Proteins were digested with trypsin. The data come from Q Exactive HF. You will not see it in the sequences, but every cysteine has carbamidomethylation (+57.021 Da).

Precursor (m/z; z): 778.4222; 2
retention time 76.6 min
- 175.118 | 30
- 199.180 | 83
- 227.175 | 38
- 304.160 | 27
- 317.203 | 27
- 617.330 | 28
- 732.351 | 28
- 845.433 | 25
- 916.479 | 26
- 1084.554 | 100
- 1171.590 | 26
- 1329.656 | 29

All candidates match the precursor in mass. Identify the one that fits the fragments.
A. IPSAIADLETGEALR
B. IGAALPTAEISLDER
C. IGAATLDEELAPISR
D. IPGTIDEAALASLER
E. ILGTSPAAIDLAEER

ILGTSPAAIDLAEER, labeled E. Matched b and y ions: 1 for A, 2 for B, 2 for C, 2 for D and 10 for E.

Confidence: 99%
Assigned peaks: {"y1": 175.118, "a2": 199.180, "b2": 227.175, "y2": 304.160, "y5": 617.330, "y6": 732.351, "y7": 845.433, "y8": 916.479, "y10": 1084.554, "y11": 1171.590, "y13": 1329.656}